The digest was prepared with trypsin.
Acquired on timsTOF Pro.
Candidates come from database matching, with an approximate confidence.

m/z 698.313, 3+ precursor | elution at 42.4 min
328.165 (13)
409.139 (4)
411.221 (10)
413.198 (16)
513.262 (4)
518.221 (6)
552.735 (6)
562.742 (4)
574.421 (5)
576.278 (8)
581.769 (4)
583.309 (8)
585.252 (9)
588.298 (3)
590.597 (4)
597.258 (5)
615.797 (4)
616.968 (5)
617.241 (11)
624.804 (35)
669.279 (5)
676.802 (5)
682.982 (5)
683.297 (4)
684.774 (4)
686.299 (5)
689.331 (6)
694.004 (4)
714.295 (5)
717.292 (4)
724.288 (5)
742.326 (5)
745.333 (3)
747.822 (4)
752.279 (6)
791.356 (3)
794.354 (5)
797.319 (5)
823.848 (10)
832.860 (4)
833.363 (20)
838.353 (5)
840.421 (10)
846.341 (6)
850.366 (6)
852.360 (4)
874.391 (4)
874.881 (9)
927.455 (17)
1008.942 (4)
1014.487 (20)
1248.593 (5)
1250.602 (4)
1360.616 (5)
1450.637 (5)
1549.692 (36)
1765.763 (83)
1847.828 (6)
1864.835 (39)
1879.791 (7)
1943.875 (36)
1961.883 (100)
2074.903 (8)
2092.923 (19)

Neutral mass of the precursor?
Multiplying (m/z − 1.00728) by 3 gives a neutral mass of 2091.917 Da.

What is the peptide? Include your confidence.
* MPVTDGDEPHSSAWATTYK (0.99)

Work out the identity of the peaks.
y3	411.22
y5	583.31
y7	840.42
y8	927.46
y9	1014.49
y10++	576.28
y11	1248.59
y11++	624.80
y12++	689.33
y14	1549.69
y15++	832.86
y16	1765.76
y17	1864.84
y18	1961.88
b3	328.17
y11-H2O++	615.80
y12-NH3	1360.62
y15-H2O++	823.85
y16-H2O++	874.39
y16-NH3++	874.88
y17-NH3	1847.83
y18-H2O	1943.88
parent	2092.92
internal PVTDGD	585.25

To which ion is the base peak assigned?
The ion at m/z 1961.883 is y18, corresponding to the last 18 residues (PVTDGDEPHSSAWATTYK), charge 1+.